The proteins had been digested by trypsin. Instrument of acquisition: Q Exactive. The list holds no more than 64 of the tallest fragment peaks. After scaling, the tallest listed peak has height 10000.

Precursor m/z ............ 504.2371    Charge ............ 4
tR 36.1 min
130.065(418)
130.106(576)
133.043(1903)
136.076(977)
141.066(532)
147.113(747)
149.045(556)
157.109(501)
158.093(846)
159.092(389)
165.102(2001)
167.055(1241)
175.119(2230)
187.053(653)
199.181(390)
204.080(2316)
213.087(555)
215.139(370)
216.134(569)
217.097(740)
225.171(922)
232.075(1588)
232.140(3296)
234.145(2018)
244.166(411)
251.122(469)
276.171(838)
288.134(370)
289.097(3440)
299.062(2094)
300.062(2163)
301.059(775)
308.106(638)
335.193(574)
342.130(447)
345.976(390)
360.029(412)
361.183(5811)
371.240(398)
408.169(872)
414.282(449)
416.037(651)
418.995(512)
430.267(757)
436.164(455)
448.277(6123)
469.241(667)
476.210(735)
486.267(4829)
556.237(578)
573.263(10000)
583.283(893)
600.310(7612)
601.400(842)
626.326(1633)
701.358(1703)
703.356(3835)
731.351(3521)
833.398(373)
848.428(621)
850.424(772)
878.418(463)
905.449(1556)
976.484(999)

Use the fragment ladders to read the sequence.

For precursor m/z 504.2371 and charge 4+: neutral mass 2012.919 Da.

y ladder, starting at 19.018 for water plus a proton, read from the C-terminus:
y1 175.119: +156.101 = R
y2 232.140: +57.021 = G
y3 361.183: +129.043 = E
y4 476.210: +115.027 = D
y5 573.263: +97.053 = P
y6 701.358: +128.095 = K
y7 848.428: +147.070 = F
y8 905.449: +57.021 = G
y9 976.484: +71.035 = A
Step from the final y ion to the whole peptide (MH+): 1037.44 = a gap (residues unknown)

The b ladder begins at 1.007 (a proton) and is read from the N-terminus:
b? 371.240: +370.233 = a gap (residues unknown)
b? 486.267: +115.027 = D
b? 600.310: +114.043 = N
b? 731.351: +131.041 = M
b? 878.418: +147.067 = F

b 878.418 plus y 976.484 differs from the neutral mass plus two protons by 160.03 = C(+57.02)

What the steps support is <gap 370.233>DNMFC[Carbamidomethyl]AGFKPDEGR; they leave the rest open.

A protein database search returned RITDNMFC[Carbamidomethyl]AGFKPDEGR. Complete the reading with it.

- RIT: calculated 370.233, observed 370.233
Whole peptide: calculated 2012.920 Da, measured 2012.919.

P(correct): 0.99
Peak assignments: 133.043 immonium C(cam), 157.109 y1-H2O, 158.093 y1-NH3, 175.119 y1, 204.080 int(C[Carbamidomethyl]A-CO), 213.087 int(PD), 215.139 int(IT), 232.075 int(C[Carbamidomethyl]A), 232.140 y2, 276.171 int(FK), 289.097 int(C[Carbamidomethyl]AG), 308.106 int(FC[Carbamidomethyl]), 342.130 int(PDE), 361.183 y3, 371.240 b3, 436.164 int(FC[Carbamidomethyl]AG), 469.241 b4-NH3, 476.210 y4, 486.267 b4, 556.237 y5-NH3, 573.263 y5, 583.283 b5-NH3, 600.310 b5, 701.358 y6, 703.356 a6, 731.351 b6, 848.428 y7, 850.424 a7, 878.418 b7, 905.449 y8, 976.484 y9